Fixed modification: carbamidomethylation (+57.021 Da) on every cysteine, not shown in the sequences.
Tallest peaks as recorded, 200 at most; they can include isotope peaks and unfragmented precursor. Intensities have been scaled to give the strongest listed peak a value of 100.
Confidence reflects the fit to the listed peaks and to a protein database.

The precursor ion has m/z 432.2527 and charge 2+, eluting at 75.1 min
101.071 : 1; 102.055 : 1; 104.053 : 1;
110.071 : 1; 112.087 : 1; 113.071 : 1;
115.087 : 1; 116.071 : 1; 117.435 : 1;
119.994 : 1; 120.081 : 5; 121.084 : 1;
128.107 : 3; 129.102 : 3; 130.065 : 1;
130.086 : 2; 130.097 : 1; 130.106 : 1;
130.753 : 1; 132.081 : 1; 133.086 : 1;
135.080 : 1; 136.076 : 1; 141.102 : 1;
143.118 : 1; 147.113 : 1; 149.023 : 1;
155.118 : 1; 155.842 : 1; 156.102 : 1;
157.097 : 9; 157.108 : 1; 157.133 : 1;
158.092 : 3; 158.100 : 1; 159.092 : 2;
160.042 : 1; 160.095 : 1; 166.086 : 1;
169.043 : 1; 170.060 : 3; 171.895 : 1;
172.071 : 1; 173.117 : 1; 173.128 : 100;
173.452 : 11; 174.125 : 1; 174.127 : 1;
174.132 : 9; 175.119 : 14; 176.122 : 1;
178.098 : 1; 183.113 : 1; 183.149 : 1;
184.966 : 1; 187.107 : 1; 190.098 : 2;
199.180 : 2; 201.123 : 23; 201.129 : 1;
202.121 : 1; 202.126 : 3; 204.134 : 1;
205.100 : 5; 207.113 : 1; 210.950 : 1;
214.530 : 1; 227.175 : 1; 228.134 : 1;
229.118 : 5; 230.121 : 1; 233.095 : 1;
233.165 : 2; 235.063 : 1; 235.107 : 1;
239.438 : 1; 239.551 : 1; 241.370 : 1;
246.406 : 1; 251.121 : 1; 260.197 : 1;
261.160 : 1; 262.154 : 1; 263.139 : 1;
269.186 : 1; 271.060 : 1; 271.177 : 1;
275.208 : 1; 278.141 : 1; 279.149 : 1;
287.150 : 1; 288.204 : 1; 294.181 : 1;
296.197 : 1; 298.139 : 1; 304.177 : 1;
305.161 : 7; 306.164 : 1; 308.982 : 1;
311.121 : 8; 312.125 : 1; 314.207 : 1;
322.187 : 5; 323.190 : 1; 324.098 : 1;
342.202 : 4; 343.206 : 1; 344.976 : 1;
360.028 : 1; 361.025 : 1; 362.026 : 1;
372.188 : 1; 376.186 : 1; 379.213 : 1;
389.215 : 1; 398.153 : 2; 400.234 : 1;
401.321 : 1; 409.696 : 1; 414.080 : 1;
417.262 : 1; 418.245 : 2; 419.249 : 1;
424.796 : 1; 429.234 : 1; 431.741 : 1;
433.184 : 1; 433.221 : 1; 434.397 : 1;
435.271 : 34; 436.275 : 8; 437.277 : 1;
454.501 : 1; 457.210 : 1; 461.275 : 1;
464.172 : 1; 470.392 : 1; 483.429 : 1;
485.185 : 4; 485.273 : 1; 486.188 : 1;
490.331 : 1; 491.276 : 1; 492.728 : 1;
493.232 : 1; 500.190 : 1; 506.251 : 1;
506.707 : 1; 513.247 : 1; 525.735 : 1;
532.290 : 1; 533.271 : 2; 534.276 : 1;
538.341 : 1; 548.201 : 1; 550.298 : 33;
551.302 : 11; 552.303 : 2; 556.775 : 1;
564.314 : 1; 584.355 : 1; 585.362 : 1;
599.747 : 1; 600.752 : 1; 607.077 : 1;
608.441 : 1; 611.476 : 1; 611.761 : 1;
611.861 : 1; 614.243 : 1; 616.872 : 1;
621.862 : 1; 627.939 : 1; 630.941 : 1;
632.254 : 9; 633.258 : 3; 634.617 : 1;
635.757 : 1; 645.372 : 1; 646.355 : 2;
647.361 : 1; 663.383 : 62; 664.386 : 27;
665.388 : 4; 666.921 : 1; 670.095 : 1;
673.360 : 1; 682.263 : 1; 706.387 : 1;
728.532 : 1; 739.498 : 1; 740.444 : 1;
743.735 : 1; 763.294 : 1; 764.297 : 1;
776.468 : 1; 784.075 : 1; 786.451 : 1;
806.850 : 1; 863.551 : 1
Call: SLLDLFR (uncertain, 50%); or SLLDIFR (uncertain, 50%)
The I/L forms fit the peaks equally well.
Ion assignments (first sequence): 173.13 a2, 663.38 y5, 435.27 y3, 550.30 y4, 664.39 y5 13C, 201.12 b2, 175.12 y1, 551.30 y4 13C, 436.28 y3 13C, 305.16 y2-NH3, 120.08 F immonium, 322.19 y2, 229.12 int LD, 665.39 y5 13C2, 342.20 int LLD, 202.13 b2 13C, 158.09 y1-NH3, 418.25 y3-NH3, 199.18 int LL-CO, 533.27 y4-NH3, 552.30 y4 13C2, 233.17 int LF-CO, 646.36 y5-NH3, 306.16 y2-NH3 13C, 645.37 y5-H2O, 183.11 b2-H2O, 314.21 b3, 776.47 y6, 261.16 int LF, 419.25 y3-NH3 13C, 323.19 y2 13C, 112.09 R-NH3 immonium, 647.36 y5-NH3 13C, 121.08 F immonium 13C, 534.28 y4-NH3 13C, 296.20 b3-H2O, 376.19 int DLF, 157.11 y1-H2O, 532.29 y4-H2O, 227.18 int LL, 437.28 y3 13C2, 230.12 int LD 13C, 176.12 y1 13C, 343.21 int LLD 13C, 429.23 b4, 304.18 y2-H2O, 417.26 y3-H2O

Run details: Organisms in this study: Sulfurospirillum multivorans and Sulfurospirillum cavolei NBRC 109482. Protease: trypsin. Spectra were recorded on Orbitrap Fusion using HCD fragmentation.